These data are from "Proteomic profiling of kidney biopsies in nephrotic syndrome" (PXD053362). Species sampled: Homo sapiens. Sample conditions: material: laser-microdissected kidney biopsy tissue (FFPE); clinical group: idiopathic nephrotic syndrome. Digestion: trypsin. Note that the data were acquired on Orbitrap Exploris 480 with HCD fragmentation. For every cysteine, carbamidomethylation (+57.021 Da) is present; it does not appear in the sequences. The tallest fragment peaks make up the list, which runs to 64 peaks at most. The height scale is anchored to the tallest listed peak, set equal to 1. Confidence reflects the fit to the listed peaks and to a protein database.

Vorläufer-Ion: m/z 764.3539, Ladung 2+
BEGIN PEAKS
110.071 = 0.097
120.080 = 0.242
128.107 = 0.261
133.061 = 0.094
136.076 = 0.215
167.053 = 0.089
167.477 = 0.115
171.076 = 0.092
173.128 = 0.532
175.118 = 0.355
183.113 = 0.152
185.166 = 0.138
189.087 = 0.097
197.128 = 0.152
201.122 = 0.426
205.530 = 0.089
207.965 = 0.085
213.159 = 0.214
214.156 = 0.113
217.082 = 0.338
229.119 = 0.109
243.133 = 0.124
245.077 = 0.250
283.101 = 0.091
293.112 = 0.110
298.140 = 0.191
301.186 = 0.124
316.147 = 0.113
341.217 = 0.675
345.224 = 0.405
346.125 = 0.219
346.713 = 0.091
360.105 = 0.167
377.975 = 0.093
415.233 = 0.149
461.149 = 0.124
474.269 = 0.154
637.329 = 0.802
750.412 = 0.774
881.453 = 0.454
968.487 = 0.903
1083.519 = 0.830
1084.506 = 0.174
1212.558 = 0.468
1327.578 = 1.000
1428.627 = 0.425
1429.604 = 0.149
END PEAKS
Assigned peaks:
136.08	imm(Y)
173.13	a2
175.12	y1
183.11	b2-H2O
189.09	internal TD-CO
201.12	b2
217.08	internal TD
245.08	internal DE
293.11	internal YE
298.14	b3-H2O
316.15	b3
345.22	y3
346.13	internal TDE
360.11	internal DED
461.15	internal TDED
474.27	y4
637.33	y5
750.41	y6
881.45	y7
968.49	y8
1083.52	y9
1212.56	y10
1327.58	y11
1428.63	y12
Match: VTDEDSMIYEGIR
Reliability: confident, 99%
Mods: none | Theoretical neutral mass: 1526.6923 Da | Precursor error: +0.6 ppm | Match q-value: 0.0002 | Protein: Serine hydrolase BPHL (BPHL, Q86WA6) | Protein's organism: Homo sapiens | Cleavage: one end was not made by the enzyme